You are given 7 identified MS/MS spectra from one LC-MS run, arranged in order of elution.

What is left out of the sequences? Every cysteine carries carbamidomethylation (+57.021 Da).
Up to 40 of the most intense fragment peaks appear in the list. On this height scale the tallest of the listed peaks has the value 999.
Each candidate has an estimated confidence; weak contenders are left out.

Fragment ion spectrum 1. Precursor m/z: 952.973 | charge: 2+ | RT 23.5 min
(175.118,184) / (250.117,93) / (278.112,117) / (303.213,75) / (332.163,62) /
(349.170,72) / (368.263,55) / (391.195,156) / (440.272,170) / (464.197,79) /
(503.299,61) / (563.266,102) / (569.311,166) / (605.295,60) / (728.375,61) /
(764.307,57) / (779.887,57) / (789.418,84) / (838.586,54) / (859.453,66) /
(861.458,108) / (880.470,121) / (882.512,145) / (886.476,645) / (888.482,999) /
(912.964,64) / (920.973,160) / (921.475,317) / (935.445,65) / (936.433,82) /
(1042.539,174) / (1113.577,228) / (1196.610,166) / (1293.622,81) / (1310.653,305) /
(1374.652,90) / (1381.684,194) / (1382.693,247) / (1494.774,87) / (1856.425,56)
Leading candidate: KAM[Oxidation]LANM[Oxidation]ACSLIEHKR - 0.99
Interpreted peaks:
m/z 921.475: p-CH4SO++ isotope
m/z 1310.653: y11-CH4SO
m/z 1382.693: y12-CH4SO isotope
m/z 1113.577: y9
m/z 1381.684: y12-CH4SO
m/z 175.118: y1
m/z 1042.539: y8
m/z 440.272: y3
m/z 1196.610: y10-CH4SO
m/z 569.311: y4
m/z 920.973: p-CH4SO++
m/z 882.512: y7
m/z 1374.652: y11
m/z 1494.774: y13-CH4SO
m/z 303.213: y2
m/z 332.163: int AM[Oxidation]L
m/z 728.375: b7-CH4SO
m/z 779.887: y13++

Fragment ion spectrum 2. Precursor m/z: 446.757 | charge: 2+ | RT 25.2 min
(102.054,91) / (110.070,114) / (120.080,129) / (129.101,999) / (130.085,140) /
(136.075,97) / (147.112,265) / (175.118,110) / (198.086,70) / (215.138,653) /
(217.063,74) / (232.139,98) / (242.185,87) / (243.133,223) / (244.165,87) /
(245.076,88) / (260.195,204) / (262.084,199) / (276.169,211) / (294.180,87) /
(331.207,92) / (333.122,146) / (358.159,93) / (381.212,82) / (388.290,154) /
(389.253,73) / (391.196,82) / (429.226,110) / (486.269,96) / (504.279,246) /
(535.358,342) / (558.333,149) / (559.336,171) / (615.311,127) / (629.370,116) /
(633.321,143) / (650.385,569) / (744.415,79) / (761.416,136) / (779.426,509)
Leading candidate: LEDFKLK - 0.99
Interpreted peaks:
m/z 129.101: y1-H2O
m/z 215.138: a2
m/z 650.385: y5
m/z 779.426: y6
m/z 535.358: y4
m/z 147.112: y1
m/z 504.279: int DFKL
m/z 243.133: b2
m/z 276.169: int FK
m/z 260.195: y2
m/z 388.290: y3
m/z 633.321: b5
m/z 130.085: y1-NH3
m/z 761.416: y6-H2O
m/z 120.080: immonium F
m/z 615.311: b5-H2O
m/z 358.159: b3
m/z 102.054: immonium E
m/z 245.076: int ED
m/z 242.185: y2-H2O
m/z 391.196: int DFK
m/z 381.212: y6-H2O++
m/z 389.253: int FKL

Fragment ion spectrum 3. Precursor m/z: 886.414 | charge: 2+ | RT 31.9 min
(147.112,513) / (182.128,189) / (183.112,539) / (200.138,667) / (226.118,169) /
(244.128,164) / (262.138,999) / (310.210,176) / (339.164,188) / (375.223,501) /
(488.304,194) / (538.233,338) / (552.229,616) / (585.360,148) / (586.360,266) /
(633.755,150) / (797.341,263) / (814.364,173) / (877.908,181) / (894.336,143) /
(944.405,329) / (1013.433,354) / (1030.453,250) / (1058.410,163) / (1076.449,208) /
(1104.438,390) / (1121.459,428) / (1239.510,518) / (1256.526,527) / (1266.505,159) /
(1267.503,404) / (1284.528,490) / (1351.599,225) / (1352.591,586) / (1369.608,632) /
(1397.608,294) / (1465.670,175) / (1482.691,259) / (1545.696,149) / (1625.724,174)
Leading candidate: QVEEGRDFCYLLDK - 0.90
Interpreted peaks:
m/z 262.138: y2
m/z 200.138: a2
m/z 1369.608: a11
m/z 552.229: b9-H2O++
m/z 1256.526: a10
m/z 147.112: y1
m/z 375.223: y3
m/z 1284.528: b10
m/z 1121.459: b9
m/z 1267.503: b10-NH3
m/z 1104.438: b9-NH3
m/z 944.405: b8-NH3
m/z 1397.608: b11
m/z 797.341: b7-NH3
m/z 488.304: y4
m/z 339.164: b3-H2O
m/z 877.908: p-NH3++
m/z 1625.724: b13
m/z 814.364: b7
m/z 244.128: y2-H2O
m/z 1266.505: b10-H2O
m/z 633.755: b10-H2O++

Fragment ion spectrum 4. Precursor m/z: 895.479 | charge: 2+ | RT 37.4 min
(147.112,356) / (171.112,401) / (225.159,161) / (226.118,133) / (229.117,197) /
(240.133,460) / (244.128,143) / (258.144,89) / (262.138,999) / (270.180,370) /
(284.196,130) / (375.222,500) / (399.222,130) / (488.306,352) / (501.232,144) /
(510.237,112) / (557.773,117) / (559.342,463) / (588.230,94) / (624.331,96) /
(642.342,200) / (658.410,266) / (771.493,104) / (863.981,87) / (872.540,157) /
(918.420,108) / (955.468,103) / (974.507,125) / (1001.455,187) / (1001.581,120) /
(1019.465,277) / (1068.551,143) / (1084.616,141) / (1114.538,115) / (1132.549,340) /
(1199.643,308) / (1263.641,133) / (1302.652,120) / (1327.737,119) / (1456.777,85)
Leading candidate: GLVEKDM[Oxidation]ETIVALIDK - 0.99
Interpreted peaks:
m/z 262.138: y2
m/z 375.222: y3
m/z 559.342: y5
m/z 240.133: int EK-H2O
m/z 171.112: b2
m/z 270.180: b3
m/z 147.112: y1
m/z 488.306: y4
m/z 1132.549: b10
m/z 1199.643: y11-CH4SO
m/z 1019.465: b9
m/z 658.410: y6
m/z 642.342: b6
m/z 229.117: int VE
m/z 1001.455: b9-H2O
m/z 872.540: y8
m/z 501.232: b9-H2O++
m/z 1068.551: b10-CH4SO
m/z 244.128: y2-H2O
m/z 1084.616: y10-CH4SO
m/z 1263.641: y11
m/z 284.196: int IVA
m/z 399.222: b4
m/z 1302.652: b12
m/z 1001.581: y9
m/z 1327.737: y12-CH4SO
m/z 557.773: b10-H2O++
m/z 1114.538: b10-H2O
m/z 510.237: b9++
m/z 918.420: b8
m/z 771.493: y7
m/z 955.468: b9-CH4SO
m/z 624.331: b6-H2O
m/z 258.144: int EK
m/z 1456.777: y13-CH4SO

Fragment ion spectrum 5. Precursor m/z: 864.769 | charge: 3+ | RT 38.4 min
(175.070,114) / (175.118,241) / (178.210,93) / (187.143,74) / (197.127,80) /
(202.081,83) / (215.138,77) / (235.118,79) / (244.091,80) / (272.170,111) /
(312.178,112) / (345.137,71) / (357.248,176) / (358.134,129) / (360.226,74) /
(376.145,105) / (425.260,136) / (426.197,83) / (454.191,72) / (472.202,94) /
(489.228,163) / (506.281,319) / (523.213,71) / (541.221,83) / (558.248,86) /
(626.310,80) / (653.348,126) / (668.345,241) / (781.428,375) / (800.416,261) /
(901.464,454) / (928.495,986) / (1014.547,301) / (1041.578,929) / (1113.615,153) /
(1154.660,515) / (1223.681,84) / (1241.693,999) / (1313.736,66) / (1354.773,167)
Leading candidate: ITENTENGKYESLVLTFFPHPR - 0.90
Interpreted peaks:
m/z 901.464: y7
m/z 506.281: y4
m/z 1014.547: y8
m/z 800.416: y6
m/z 175.118: y1
m/z 1113.615: y9
m/z 653.348: y5
m/z 272.170: y2
m/z 197.127: b2-H2O
m/z 215.138: b2
m/z 187.143: a2
m/z 345.137: int TEN
m/z 1313.736: y11
Probably mixed in: SSSNLSLLFINELHR/2 at m/z 865.46, with b2 175.070, y2 312.178, b4 376.145, y3 425.260, b5 489.228, y5 668.345, y6 781.428, y7 928.495, y8 1041.578, y9 1154.660, y10 1241.693, y11 1354.773

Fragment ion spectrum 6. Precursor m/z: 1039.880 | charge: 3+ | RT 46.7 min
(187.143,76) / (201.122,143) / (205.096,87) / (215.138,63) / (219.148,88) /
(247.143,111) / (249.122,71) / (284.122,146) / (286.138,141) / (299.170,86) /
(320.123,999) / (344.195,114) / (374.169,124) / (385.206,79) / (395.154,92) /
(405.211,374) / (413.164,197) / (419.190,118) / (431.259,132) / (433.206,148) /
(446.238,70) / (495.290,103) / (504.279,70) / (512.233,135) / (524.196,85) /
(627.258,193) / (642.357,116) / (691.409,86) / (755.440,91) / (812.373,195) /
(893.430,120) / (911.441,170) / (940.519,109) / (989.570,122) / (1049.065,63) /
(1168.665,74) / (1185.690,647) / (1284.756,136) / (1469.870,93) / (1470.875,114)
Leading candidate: FGDIVFTIEPADEVDGKVPVGLQFINAVK - 0.90
Interpreted peaks:
m/z 320.123: b3
m/z 1185.690: y11
m/z 405.211: a4
m/z 413.164: int EPAD
m/z 627.258: int PADEVD
m/z 433.206: b4
m/z 284.122: int PAD
m/z 286.138: int GDI
m/z 1284.756: y12
m/z 512.233: int PADEV
m/z 431.259: y4
m/z 989.570: y9
m/z 642.357: int PVGLQF
m/z 1470.875: y14 isotope
m/z 247.143: int VF
m/z 495.290: y9++
m/z 1469.870: y14
m/z 219.148: int VF-CO
m/z 205.096: b2
m/z 299.170: int GLQ
m/z 691.409: y6
m/z 385.206: int GDIV
m/z 187.143: int TI-CO
m/z 1168.665: y11-NH3
m/z 249.122: int FT
m/z 446.238: int GLQF
m/z 215.138: int TI

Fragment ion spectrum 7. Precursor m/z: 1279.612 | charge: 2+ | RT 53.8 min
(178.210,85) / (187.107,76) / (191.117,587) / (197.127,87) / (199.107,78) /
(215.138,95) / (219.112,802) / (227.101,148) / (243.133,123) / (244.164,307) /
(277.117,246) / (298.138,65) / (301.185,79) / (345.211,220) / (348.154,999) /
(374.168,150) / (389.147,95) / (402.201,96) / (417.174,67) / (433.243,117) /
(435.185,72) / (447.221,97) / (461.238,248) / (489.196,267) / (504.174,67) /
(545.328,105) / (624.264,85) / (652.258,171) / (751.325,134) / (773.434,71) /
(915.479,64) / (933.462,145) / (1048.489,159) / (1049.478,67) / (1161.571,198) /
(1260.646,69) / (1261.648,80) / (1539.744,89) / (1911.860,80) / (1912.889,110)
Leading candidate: AFEIVSPEFDYVLDCIDSITPK - 0.99
Interpreted peaks:
m/z 348.154: b3
m/z 219.112: b2
m/z 191.117: a2
m/z 244.164: y2
m/z 489.196: int PEFD
m/z 461.238: b4
m/z 277.117: int FE
m/z 345.211: y3
m/z 1161.571: y10
m/z 652.258: int PEFDY
m/z 1048.489: y9
m/z 374.168: int PEF
m/z 227.101: int PE
m/z 933.462: y8
m/z 751.325: int PEFDYV
m/z 243.133: int EI
m/z 433.243: a4
m/z 545.328: y5
m/z 389.147: int LDC
m/z 215.138: int IT
m/z 197.127: int IT-H2O
m/z 1261.648: y11 isotope
m/z 199.107: int TP
m/z 187.107: int VS
m/z 773.434: y7
m/z 1260.646: y11
m/z 504.174: int DCID

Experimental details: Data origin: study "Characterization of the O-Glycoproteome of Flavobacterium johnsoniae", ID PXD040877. The sample is from Flavobacterium johnsoniae UW101. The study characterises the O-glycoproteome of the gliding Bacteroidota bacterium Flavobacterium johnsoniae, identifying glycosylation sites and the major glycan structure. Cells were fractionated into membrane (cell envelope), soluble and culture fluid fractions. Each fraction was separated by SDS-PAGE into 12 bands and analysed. Protease used: trypsin. The instrument was Orbitrap Fusion Lumos.